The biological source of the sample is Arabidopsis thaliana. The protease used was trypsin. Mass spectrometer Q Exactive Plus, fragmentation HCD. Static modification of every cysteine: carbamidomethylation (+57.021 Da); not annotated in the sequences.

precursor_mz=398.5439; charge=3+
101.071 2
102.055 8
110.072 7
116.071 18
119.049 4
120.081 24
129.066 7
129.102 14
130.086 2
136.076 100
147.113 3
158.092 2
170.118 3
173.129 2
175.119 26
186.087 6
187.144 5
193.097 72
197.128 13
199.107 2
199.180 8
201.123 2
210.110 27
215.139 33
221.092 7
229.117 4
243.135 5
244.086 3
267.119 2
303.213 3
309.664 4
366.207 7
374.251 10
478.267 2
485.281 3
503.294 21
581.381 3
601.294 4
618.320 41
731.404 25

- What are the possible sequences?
    GYEIIDEAKR | near certain, 99%

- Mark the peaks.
  102.06 [immonium E], 136.08 [immonium Y], 158.09 [y1-NH3], 175.12 [y1], 193.10 [a2], 201.12 [int ID-CO], 215.14 [int EI-CO], 221.09 [b2], 229.12 [int ID], 243.14 [int EI], 303.21 [y2], 309.66 [y5^2+], 366.21 [y6^2+], 374.25 [y3], 478.27 [y8-H2O^2+], 485.28 [y4-H2O], 503.29 [y4], 601.29 [y5-NH3], 618.32 [y5], 731.40 [y6]

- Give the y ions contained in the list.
  y1, y2, y3, y4, y5 and y6.

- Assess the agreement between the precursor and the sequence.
  Calc. m/z 398.5435, error +0.9 ppm.

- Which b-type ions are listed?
  b2.